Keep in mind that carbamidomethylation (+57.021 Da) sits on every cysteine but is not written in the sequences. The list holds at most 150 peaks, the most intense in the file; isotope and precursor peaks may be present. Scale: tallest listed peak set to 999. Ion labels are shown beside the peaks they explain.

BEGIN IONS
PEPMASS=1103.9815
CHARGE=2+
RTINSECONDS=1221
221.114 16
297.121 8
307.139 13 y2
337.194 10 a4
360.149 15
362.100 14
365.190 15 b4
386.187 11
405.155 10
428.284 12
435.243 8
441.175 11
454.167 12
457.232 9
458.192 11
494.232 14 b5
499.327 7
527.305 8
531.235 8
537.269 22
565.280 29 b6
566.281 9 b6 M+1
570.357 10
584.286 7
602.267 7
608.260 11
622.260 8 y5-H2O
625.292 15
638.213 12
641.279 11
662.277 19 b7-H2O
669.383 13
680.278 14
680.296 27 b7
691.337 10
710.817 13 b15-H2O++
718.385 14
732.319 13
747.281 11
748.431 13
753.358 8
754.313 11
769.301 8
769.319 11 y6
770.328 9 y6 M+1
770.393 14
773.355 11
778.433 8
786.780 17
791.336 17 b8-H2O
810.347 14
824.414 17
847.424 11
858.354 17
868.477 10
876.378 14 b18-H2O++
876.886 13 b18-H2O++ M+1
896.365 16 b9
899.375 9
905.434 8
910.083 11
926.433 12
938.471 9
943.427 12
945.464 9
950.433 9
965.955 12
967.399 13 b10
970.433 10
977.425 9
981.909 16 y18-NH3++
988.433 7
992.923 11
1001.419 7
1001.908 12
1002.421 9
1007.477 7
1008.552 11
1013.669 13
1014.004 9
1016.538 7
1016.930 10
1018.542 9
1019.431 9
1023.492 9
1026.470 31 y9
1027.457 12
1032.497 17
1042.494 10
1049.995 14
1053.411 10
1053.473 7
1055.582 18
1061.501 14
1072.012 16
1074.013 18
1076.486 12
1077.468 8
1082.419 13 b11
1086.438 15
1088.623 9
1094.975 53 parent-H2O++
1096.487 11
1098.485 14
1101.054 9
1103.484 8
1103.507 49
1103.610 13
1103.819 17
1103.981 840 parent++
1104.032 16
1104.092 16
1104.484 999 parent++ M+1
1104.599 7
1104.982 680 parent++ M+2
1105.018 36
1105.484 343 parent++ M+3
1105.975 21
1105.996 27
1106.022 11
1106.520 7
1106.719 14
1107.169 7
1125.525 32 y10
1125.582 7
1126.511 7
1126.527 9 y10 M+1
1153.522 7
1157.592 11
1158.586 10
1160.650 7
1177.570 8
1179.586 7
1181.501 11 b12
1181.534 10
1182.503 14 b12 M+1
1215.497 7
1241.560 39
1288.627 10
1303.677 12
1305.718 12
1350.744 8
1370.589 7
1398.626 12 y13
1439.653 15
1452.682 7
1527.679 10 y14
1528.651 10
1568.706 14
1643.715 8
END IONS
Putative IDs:
1. GLGHEADESADVGTVETTMCK [99%]
Modified residues: only the fixed ones
Theoretical neutral mass: 2205.9518 Da
Precursor mass error: -1.5 ppm
Backbone bonds with an ion: 11 of 20
From protein: Interferon gamma inducible protein 47 (Ifi47, Q99M59)
Location: 96-116
Residues the ladder does not order: G1-H4, G13-V15, E16-M19, C20-K21

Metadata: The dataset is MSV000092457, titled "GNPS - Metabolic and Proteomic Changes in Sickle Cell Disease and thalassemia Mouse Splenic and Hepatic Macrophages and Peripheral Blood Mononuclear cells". Species sampled: Mus musculus. The sample: material: spleen macrophages; health: beta-thalassemia; genotype: Hbbth3/+ (heterozygous beta1/beta2 globin deletion). Cleavage enzyme: trypsin. Data were collected on timsTOF Pro 2.